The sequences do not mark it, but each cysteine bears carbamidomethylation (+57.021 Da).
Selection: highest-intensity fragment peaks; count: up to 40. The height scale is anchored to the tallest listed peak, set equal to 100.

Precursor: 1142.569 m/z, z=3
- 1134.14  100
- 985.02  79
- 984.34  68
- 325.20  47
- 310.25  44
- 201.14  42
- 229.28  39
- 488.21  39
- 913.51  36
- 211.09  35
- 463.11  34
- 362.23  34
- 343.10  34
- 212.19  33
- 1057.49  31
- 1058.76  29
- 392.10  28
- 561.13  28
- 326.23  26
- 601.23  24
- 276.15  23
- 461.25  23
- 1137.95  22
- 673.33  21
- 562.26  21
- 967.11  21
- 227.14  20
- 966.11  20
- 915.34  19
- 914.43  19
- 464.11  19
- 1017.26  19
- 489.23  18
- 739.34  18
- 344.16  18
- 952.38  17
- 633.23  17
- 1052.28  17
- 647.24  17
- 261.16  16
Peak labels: 362.23 is y3 +SKK, 461.25 is y4 +V, 913.51 is y8, 1057.49 is y10 +GS, 966.11 is y17^2+, 1137.95 is y20^2+ +LET, 967.11 is y25^3+, 343.10 is b3 +EVN, 633.23 is b11^2+, 211.09 is b2-H2O, 201.14 is a2, 914.43 is y8 isotope
Suggested sequence: EVNPSPYMAYLETPDFQIICGSPELLVSKK (0.90)
Formula: C155H241N35O48S2 | Matched intensity: 27% | Bond coverage: 9 of 29 | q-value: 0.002 | Source protein: Aminodeoxychorismate synthase component 1 (pabB, P28820) | Residues: 244-273 | Organism: Bacillus subtilis

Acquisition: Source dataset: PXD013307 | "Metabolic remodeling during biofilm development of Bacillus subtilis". Sample organism: Bacillus subtilis subsp. subtilis NCIB 3610 = ATCC 6051 = DSM 10. Conditions of this sample: strain: NCIB 3610; material: pellicle biofilm cells; time: 28 h. Protease for the digest: trypsin. The method of fragmentation was HCD. MS2 resolution: low (0.5 m/z tolerance).